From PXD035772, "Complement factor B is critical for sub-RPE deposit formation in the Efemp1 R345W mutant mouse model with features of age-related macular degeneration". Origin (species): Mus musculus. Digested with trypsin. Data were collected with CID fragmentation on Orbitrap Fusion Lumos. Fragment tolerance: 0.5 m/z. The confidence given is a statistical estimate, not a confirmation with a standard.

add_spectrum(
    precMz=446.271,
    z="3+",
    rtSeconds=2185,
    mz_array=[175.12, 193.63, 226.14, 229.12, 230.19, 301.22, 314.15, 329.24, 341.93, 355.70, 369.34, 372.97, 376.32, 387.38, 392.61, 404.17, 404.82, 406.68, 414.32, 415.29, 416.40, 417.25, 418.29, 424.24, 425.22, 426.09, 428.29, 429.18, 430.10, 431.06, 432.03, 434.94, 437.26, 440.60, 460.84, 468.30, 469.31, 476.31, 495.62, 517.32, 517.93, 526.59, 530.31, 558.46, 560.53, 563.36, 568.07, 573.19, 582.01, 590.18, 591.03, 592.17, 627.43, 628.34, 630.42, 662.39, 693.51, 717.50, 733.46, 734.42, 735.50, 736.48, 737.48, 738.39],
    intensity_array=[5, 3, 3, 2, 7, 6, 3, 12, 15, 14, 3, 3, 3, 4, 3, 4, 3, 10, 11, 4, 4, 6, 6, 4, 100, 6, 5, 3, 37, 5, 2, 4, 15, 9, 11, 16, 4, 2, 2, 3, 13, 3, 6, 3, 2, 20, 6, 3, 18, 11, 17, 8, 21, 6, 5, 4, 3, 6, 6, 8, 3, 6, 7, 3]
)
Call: (tmt)-RVPQPLNQR [near certain, 99%]
PTMs: a TMT 6/10/11-plex tag on the N-terminus
Calculated monoisotopic mass: 1335.7938 Da
Cleavages seen: 5 of 8
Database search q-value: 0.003
Protein match: Carbonic anhydrase 14 (Ca14, Q9WVT6)
Protein positions: 264-272
Species: Mus musculus
Observed mass: 1335.791 Da
Specificity: one end was not made by the enzyme
Residues the ladder does not order: R1-Q4
Assigned peaks:
175.12 y1 +R
417.25 y3 +NQ
530.31 y4 +L
627.43 y5 +P
355.70 b4^2
460.84 b6^2 +PL
517.93 b7^2 +N
582.01 b8^2 +Q
468.30 b2-NH3
440.60 precursor-H2O^3
469.31 b2-NH3 13C
628.34 y5 13C